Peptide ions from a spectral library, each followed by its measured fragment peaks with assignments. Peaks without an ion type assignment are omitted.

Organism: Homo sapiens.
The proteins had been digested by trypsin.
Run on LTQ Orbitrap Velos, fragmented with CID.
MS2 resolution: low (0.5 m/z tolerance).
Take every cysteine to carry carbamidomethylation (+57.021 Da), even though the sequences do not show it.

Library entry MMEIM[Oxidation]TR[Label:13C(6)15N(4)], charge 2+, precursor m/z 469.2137
235.18	21	a2
263.13	21	b2
392.24	16	b3
433.37	30	y3
434.24	8	y3 13C
546.26	40	y4
547.31	9	y4 13C
675.34	100	y5
676.30	30	y5 13C
789.33	9	y6-NH3
806.37	25	y6
807.38	7	y6 13C
Confidence: secure

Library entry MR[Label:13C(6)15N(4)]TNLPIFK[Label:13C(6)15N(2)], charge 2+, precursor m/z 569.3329
298.23	4	b2
302.25	32	y2
362.19	13	b6++
415.33	5	y3
512.24	35	y4
513.19	15	b4
514.19	4	b4 13C
598.26	22	a5
625.31	8	y5
626.29	43	b5
627.26	16	b5 13C
723.38	8	b6
836.38	100	b7
837.38	41	b7 13C
840.39	9	y7
841.45	4	y7 13C
955.49	7	a8
983.42	51	b8
984.53	26	b8 13C
Confidence: secure

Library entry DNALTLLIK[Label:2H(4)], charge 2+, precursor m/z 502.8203
212.01	11	b2-H2O
230.08	29	b2
264.23	7	y2
283.13	5	b3-H2O
284.20	5	b3-NH3
301.17	29	b3
377.29	10	y3
397.26	6	b4-NH3
414.20	9	b4
591.38	100	y5
592.37	37	y5 13C
628.45	5	b6
704.51	51	y6
705.46	18	y6 13C
724.36	5	b7-NH3
775.50	35	y7
776.46	17	y7 13C
837.38	7	b8-NH3
854.51	8	b8
Confidence: secure

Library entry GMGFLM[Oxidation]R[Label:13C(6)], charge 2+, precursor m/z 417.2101
161.07	11	a2
189.00	11	b2
246.09	5	b3
328.24	18	y2
441.26	39	y3
442.20	4	y3 13C
506.22	5	b5
571.27	5	y4-NH3
588.24	11	y4
645.27	100	y5
646.25	18	y5 13C
Confidence: secure

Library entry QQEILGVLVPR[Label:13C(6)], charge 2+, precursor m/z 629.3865
239.05	10	b2-H2O
278.20	25	y2
368.23	12	b3-H2O
369.21	27	b3-NH3
377.31	15	y3
481.23	19	b4-H2O
482.20	25	b4-NH3
483.20	7	b4-NH3 13C
490.33	38	y4
499.29	6	b4
584.37	6	a5
589.40	19	y5
594.36	31	b5-H2O
646.41	100	y6
647.39	15	y6 13C
652.33	14	b6-NH3
742.48	8	y7-NH3
750.49	8	b7-H2O
751.45	17	b7-NH3
752.45	8	b7-NH3 13C
759.51	58	y7
760.54	16	y7 13C
863.45	8	b8-H2O
864.48	15	b8-NH3
872.58	17	y8
873.66	6	y8 13C
962.56	10	b9-H2O
963.53	13	b9-NH3
964.56	8	b9-NH3 13C
1001.56	19	y9
1002.66	14	y9 13C
Confidence: secure

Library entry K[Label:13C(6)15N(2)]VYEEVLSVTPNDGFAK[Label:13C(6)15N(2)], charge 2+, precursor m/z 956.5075
430.26	25	y4
545.35	8	y5
639.38	9	b5-H2O
657.34	6	b5
659.32	5	y6
728.51	8	a6
738.34	14	b6-H2O or y7-H2O
756.38	99	y7 or b6
841.48	9	a7
851.59	10	b7-H2O
857.42	86	y8
858.47	25	y8 13C
869.46	36	b7
870.60	12	b7 13C
1025.61	6	y10-H2O
1037.49	19	b9-H2O
1038.46	8	b9-H2O 13C
1043.44	100	y10
1044.49	30	y10 13C
1055.54	35	b9
1056.66	12	b9 13C
1138.56	20	b10-H2O or y11-H2O
1156.56	81	y11
1157.57	39	y11 13C
1255.66	20	y12
1256.72	12	y12 13C
1384.75	14	y13
1385.79	8	y13 13C
1482.77	10	b13
1483.91	7	b13 13C
1513.78	11	y14
1514.75	5	y14 13C
1676.84	14	y15
1677.78	9	y15 13C
Confidence: secure